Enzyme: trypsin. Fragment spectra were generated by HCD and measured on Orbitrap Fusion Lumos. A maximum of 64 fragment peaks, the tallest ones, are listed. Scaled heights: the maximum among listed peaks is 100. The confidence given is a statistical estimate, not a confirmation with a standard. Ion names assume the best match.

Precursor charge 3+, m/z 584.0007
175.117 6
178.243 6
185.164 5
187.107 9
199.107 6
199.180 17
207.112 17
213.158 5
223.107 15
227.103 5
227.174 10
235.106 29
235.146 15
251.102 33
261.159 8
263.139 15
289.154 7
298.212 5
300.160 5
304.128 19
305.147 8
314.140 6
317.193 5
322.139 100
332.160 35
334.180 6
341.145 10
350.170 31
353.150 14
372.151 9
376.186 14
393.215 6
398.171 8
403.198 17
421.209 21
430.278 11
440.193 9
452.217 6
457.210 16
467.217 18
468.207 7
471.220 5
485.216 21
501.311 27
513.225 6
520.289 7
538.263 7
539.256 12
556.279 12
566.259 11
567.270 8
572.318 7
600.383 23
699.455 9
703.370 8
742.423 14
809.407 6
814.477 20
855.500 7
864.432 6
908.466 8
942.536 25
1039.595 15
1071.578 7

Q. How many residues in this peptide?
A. Length: 17 residues.

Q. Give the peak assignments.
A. y1 = 175.117 | y3 = 317.193 | y4 = 430.278 | y5 = 501.311 | y6 = 600.383 | y7 = 699.455 | y8 = 814.477 | y9 = 942.536 | y10 = 1039.595 | y10++ = 520.289 | b2 = 227.174 | b3 = 298.212 | a2 = 199.180 | internal-ENP = 341.145

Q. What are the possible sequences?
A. IIAAVENPQDVVAIAAR (confidence 0.99)

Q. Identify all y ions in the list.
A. y1, y3, y4, y5, y6, y7, y8, y9 and y10.

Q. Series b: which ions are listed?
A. b2 and b3.